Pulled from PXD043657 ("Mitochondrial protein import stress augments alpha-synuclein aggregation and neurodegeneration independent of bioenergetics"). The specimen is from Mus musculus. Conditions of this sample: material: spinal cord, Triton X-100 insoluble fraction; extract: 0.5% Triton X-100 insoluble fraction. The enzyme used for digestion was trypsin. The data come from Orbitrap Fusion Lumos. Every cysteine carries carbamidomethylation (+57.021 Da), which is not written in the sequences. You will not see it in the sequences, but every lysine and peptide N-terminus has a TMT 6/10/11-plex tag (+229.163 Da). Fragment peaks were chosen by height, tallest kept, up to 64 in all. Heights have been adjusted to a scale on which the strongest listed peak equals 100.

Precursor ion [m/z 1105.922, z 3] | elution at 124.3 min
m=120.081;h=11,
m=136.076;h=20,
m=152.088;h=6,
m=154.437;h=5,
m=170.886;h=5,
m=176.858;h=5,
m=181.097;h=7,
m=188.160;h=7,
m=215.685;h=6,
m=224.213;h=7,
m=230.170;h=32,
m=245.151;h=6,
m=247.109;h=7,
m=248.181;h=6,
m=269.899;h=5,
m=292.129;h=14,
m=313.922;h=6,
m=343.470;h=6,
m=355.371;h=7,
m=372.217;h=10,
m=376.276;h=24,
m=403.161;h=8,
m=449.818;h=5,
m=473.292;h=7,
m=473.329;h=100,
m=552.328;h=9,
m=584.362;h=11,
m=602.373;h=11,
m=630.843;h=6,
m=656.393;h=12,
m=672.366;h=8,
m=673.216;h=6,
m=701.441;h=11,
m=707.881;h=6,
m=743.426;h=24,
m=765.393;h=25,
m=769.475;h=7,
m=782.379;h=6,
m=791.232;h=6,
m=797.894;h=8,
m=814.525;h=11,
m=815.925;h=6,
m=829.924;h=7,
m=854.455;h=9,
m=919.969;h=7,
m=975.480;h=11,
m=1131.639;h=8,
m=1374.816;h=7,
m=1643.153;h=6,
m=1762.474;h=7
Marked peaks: 120.081 is imm. F | 136.076 is imm. Y | 230.170 is intact tag | 292.129 is internal QY | 372.217 is b4^2+ | 376.276 is y1 | 473.329 is y2 | 584.362 is y3-H2O | 602.373 is y3 | 630.843 is b8^2+ | 701.441 is y4 | 743.426 is b4 | 814.525 is y5 | 854.455 is b5-NH3 | 1131.639 is b7
Putative peptide: ERLDQLFEM[Oxidation]ADQYQYQVVLVEPK (good)
Monoisotopic mass: 3314.7263 Da | Intensity explained: 54% | Precursor neutral mass: 3314.744 Da | Residues the ladder does not order: E1-D4, Q5-F7, M9-V18